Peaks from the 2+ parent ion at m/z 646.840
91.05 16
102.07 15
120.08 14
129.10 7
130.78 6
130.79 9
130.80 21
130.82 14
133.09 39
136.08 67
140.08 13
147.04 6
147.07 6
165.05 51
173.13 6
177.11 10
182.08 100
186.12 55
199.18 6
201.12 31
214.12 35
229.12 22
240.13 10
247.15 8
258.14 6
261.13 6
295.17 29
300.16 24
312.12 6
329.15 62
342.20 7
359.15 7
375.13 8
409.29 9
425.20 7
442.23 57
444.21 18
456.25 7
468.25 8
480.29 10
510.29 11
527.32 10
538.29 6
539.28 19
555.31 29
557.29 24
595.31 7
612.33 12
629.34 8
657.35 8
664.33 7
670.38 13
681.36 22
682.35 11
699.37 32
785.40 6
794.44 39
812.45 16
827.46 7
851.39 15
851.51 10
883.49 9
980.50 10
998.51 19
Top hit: NVDLLGSLADLY (0.99)
Calculated monoisotopic mass: 1291.6660 Da; Bond coverage: 10 of 11; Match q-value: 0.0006; Protein's organism: Homo sapiens; Neutral mass: 1291.665 Da; Order not shown by the fragments: N1-V2
Ions assigned:
- imm. Y, 136.08
- int(SL-28), 173.13
- y1, 182.08
- a2, 186.12
- int(SL), 201.12
- b2, 214.12
- int(DL), 229.12
- int(LGS-18), 240.13
- int(LGS), 258.14
- y2, 295.17
- int(LAD), 300.16
- b3-17, 312.12
- b3, 329.15
- int(DLL), 342.20
- b4-17, 425.20
- b4, 442.23
- a5, 527.32
- b5-17, 538.29
- b5, 555.31
- b6-17, 595.31
- b6, 612.33
- b7-17, 682.35
- b7, 699.37
- b8-18, 794.44
- b8, 812.45
- b9, 883.49
- b10-18, 980.50
- b10, 998.51

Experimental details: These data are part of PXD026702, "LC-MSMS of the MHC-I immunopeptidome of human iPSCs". organism=Homo sapiens. The study profiles MHC class I-presented peptides of human induced pluripotent stem cells to find pluripotency-associated peptides that could serve as shared tumor-specific antigens. Three iPSC lines were analysed either untreated or after interferon gamma treatment to raise MHC-I levels, each in two technical injections. Sample conditions: strain: Fibro-iPSC; material: cells; treatment: interferon gamma; dose: 40 ng/mL; time: 72 hours; extract: MHC class I immunoprecipitation (W6/32). No protease step here; the peptides were measured undigested. Run on Q Exactive HF.